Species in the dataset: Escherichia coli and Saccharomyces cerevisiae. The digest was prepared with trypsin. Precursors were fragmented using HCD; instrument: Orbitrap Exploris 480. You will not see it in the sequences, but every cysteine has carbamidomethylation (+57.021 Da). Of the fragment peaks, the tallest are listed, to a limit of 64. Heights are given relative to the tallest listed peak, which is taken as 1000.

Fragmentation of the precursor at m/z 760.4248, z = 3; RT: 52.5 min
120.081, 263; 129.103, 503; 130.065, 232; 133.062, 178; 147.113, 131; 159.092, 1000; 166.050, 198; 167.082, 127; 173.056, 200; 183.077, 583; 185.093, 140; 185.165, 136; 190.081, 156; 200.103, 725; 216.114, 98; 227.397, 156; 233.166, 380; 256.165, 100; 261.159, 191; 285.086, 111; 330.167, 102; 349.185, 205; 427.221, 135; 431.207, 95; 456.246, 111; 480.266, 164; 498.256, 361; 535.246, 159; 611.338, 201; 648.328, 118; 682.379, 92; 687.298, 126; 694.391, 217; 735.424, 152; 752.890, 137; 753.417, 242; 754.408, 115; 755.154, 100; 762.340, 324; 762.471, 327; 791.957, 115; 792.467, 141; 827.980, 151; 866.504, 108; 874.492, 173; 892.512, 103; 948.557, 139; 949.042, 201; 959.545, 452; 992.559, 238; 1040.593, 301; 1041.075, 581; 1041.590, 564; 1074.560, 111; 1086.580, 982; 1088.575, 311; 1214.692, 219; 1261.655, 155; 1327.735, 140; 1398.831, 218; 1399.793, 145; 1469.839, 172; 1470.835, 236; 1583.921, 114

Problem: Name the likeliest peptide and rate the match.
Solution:
* AQPSLEAIAALKPDLIIADSSR (very high, 99%)

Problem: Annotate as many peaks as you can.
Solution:
b2-NH3 183.08
b2 200.10
int AIA 256.17
int SLE 330.17
y3 349.19
int PSLE 427.22
int PSLEA 498.26
y5 535.25
int PSLEAI 611.34
y6 648.33
b14-H2O^2 694.39
y14^2 735.42
p-H2O^3 754.41
y15^2 791.96
y8 874.49
y18^2 948.56
y20^2 1040.59
y10 1086.58
y11 1214.69
y12 1327.74
y14 1469.84
y14 iso1 1470.84

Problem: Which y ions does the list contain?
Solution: y3, y5, y6, y8, y10, y11, y12, y14, y15, y18 and y20.

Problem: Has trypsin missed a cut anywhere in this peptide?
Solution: Zero.